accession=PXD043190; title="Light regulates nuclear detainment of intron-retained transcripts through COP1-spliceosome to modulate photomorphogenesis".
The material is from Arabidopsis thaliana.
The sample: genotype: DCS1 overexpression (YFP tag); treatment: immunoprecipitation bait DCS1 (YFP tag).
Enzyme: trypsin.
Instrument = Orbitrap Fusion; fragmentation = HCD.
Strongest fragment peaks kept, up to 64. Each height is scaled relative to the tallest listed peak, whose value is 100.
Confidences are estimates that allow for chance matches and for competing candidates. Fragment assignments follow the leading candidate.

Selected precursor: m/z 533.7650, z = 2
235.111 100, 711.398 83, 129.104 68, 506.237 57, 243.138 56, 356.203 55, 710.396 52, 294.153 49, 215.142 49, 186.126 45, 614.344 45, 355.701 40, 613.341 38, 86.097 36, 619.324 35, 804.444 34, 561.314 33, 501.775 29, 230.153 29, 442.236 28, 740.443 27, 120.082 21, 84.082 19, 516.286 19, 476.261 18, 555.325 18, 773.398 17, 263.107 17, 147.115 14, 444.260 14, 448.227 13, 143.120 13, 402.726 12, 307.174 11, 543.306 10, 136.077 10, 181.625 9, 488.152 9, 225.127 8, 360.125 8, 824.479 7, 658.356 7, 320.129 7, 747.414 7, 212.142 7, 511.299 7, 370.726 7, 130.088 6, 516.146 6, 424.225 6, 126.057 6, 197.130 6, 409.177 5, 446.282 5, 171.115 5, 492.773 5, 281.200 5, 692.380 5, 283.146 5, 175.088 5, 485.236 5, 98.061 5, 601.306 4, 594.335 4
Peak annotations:
235.111 → a2
129.104 → y1-H2O
506.237 → y4
294.153 → y2
86.097 → immonium L/I
619.324 → y5
804.444 → y7
561.314 → b5
501.775 → precursor-CH4SO(2+)
230.153 → y2-CH4SO
442.236 → y4-CH4SO
740.443 → y7-CH4SO
120.082 → immonium F
84.082 → immonium K-NH3
476.261 → y8(2+)
555.325 → y5-CH4SO
773.398 → b7
263.107 → b2
147.115 → y1
444.260 → y8-CH4SO(2+)
448.227 → b4
402.726 → y7(2+)
543.306 → b5-H2O
320.129 → b3
747.414 → y6
370.726 → y7-CH4SO(2+)
130.088 → y1-NH3
409.177 → y3
446.282 → int(FGKL)
601.306 → y5-H2O
Top hit: DFGKLPDM(ox)K (99%)
Chemical formula: C47H75N11O15S
Calculated monoisotopic mass: 1065.5165 Da
Cleavages seen: 8 of 8
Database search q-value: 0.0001
Observed mass: 1065.515 Da
Peptide ends: one end was not made by the enzyme